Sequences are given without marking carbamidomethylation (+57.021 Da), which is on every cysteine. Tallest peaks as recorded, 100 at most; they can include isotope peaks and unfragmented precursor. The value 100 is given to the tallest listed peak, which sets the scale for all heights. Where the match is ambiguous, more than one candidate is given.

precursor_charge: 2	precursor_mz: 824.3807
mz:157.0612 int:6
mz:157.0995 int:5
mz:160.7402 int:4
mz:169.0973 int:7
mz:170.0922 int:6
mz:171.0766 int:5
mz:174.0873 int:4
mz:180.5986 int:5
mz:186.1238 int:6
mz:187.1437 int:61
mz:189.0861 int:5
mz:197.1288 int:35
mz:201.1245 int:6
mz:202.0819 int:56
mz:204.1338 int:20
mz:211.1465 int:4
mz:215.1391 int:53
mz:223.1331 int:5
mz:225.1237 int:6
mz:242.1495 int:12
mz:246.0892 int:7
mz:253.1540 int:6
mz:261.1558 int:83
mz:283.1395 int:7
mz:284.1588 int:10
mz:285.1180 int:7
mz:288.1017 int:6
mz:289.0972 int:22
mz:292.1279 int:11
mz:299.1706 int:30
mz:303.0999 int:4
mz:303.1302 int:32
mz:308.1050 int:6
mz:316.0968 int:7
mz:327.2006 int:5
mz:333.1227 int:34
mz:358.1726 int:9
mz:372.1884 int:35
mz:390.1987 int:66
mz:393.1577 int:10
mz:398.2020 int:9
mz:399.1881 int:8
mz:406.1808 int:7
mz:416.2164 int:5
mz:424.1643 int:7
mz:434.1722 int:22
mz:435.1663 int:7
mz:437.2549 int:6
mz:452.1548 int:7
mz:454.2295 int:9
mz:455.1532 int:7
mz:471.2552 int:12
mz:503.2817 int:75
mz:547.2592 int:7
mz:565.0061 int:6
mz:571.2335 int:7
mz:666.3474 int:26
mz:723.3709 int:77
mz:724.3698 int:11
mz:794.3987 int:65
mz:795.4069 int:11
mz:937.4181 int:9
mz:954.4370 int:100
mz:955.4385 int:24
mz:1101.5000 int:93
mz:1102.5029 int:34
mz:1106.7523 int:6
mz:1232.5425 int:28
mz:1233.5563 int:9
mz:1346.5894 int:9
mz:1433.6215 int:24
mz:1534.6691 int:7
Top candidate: ITSNMFCAGYLEGGK, near certain, 99%
Molecular formula: C71H110N18O23S2
Share of listed intensity explained: 85%
Bonds covered: 13 of 14
Measured neutral mass: 1646.747 Da
Peak identities:
- 954.4370: y9
- 1101.5000: y10
- 261.1558: y3
- 723.3709: y7
- 503.2817: y5
- 390.1987: y4
- 794.3987: y8
- 187.1437: a2
- 202.0819: internal-SN
- 215.1391: b2
- 197.1288: b2-18
- 372.1884: y4-18
- 1102.5029: y10 isotope
- 333.1227: internal-SNM
- 303.1302: internal-TSN
- 1232.5425: y11
- 666.3474: y6
- 955.4385: y9 isotope
- 1433.6215: y13
- 289.0972: internal-CAG
- 434.1722: internal-TSNM
- 204.1338: y2
- 724.3698: y7 isotope
- 795.4069: y8 isotope
- 292.1279: internal-AGY
- 284.1588: b3-18
- 393.1577: internal-NMF
- 937.4181: y9-17
- 1346.5894: y12
- 1233.5563: y11 isotope
- 398.2020: b4-18
- 399.1881: b4-17
- 1534.6691: y14
- 246.0892: internal-NM
- 285.1180: internal-TSN-18
- 547.2592: b5
- 308.1050: internal-FC
- 186.1238: y2-18
- 171.0766: internal-TS-18
- 416.2164: b4
- 189.0861: internal-TS
- 174.0873: internal-SN-28

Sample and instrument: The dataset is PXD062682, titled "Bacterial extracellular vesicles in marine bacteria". Survey of bacterial extracellular vesicles (BEVs) in surface waters along a South Pacific Ocean transect, comparing BEV protein cargo with the cellular metaproteome across oceanic provinces (upwelling, transition, gyre, western region). Recorded for this sample: organism: marine metagenome; setting: surface seawater, about 6 m depth, South Pacific Ocean. Proteolysis was carried out with trypsin. Instrument and fragmentation method: Q Exactive HF, HCD.